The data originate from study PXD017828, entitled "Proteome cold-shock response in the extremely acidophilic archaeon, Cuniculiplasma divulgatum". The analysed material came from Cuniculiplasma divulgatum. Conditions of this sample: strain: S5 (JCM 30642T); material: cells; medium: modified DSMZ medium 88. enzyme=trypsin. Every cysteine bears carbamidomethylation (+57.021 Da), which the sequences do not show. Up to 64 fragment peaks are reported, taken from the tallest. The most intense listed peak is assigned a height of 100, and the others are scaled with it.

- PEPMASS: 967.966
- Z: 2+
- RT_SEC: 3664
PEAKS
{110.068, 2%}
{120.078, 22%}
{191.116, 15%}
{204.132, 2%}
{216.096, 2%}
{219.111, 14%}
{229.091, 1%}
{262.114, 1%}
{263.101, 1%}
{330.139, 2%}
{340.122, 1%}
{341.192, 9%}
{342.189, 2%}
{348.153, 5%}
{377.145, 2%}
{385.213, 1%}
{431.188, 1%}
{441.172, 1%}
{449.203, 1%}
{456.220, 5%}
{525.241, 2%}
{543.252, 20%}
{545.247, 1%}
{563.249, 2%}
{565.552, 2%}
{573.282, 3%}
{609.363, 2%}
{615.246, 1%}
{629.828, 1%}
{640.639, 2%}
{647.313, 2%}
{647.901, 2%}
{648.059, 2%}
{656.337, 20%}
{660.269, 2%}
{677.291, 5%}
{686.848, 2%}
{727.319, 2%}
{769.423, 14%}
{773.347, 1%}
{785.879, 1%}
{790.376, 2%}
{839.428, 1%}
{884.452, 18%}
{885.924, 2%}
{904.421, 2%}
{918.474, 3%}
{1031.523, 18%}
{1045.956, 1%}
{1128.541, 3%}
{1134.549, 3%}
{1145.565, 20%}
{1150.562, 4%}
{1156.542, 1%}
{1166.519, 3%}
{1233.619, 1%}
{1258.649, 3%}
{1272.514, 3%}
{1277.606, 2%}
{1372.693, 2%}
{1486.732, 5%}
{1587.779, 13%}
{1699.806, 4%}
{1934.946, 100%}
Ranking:
#1 FAETNNLNFDLLSDHGK | 99%
Mods: none
Chemical formula: C85H127N23O29
Explained intensity: 63%
Bond coverage: 14 of 16
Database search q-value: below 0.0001
From protein: Peroxiredoxin (CPM_0883, A0A1N5UCL2)
Position in protein: 80-96
Organism: Cuniculiplasma divulgatum
Neutral mass: 1933.917 Da
Order not shown by the fragments: F1-A2, G16-K17
Peak labels:
- 120.078: F immonium
- 191.116: a_2
- 204.132: y_2
- 216.096: TN internal
- 219.111: b_2
- 263.101: FD internal
- 330.139: b_3-18
- 341.192: y_3
- 348.153: b_3
- 377.145: NFD internal
- 431.188: b_4-18
- 449.203: b_4
- 456.220: y_4
- 525.241: y_5-18
- 543.252: y_5
- 563.249: b_5
- 573.282: y_10^2
- 629.828: y_11^2
- 656.337: y_6
- 660.269: b_6-17
- 677.291: b_6
- 686.848: y_12^2
- 769.423: y_7
- 773.347: b_7-17
- 785.879: y_14-17^2
- 790.376: b_7
- 884.452: y_8
- 885.924: b_16-18^2
- 904.421: b_8
- 1031.523: y_9
- 1128.541: y_10-17
- 1145.565: y_10
- 1166.519: b_10
- 1258.649: y_11
- 1372.693: y_12
- 1486.732: y_13
- 1587.779: y_14
- 1699.806: y_15-17